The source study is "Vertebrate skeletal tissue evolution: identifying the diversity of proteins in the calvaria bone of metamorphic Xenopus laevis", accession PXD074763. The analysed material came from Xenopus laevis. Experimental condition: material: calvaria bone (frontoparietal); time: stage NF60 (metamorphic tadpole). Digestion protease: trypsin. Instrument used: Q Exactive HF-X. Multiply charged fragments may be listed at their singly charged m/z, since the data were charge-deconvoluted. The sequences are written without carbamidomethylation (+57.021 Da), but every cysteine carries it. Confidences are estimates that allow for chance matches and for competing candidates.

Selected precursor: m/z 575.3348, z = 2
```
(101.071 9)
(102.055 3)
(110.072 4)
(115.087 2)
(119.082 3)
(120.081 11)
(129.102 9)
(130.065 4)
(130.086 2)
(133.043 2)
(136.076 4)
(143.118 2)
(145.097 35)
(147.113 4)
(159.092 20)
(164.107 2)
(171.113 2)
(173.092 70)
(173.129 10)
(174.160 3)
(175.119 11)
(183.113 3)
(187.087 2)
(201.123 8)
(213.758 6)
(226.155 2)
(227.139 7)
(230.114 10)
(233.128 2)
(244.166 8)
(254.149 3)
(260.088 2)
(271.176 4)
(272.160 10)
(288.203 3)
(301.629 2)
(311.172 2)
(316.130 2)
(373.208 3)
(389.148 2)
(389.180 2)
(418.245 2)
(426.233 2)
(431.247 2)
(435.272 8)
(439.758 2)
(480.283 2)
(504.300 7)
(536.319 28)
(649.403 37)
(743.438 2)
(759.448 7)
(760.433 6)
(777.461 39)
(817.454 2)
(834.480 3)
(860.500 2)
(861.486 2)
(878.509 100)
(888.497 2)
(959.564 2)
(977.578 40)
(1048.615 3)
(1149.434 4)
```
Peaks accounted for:
* 175.12 = y1 +R
* 288.20 = y2 +L
* 435.27 = y3 +F
* 536.32 = y4 +T
* 649.40 = y5 +L
* 777.46 = y6 +Q
* 878.51 = y7 +T
* 439.76 = y7++
* 977.58 = y8 +V
* 1048.62 = y9 +A
* 173.09 = b2 +TA
* 272.16 = b3 +V
* 373.21 = b4 +T
* 271.18 = y2-NH3
* 418.25 = y3-NH3
* 759.45 = y6-H2O
* 760.43 = y6-NH3
* 860.50 = y7-H2O
* 861.49 = y7-NH3
* 431.25 = y7-NH3++
* 959.56 = y8-H2O
* 480.28 = y8-H2O++
* 254.15 = b3-H2O
* 145.10 = a2
* 244.17 = a3
* 143.12 = int. AV-CO
* 171.11 = int. AV
* 173.13 = int. VT-CO
* 183.11 = int. VT-H2O
* 201.12 = int. VT
* 230.11 = int. TQ
* 101.07 = Imm-Q
* 120.08 = Imm-F
Rank 1: TAVTQLTFLR
Certainty: 99%
Modified residues: none | Chemical formula: C52H88N14O15 | Monoisotopic mass: 1148.6554 Da | Matched intensity: 81% | Cleavages seen: 9 of 9 | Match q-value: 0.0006 | Protein: Collagen alpha-1(II) chain (col5a2.S, A0A8J0U0T1) | Residues: 1376-1385 | Measured neutral mass: 1148.655 Da | Order taken from the database: none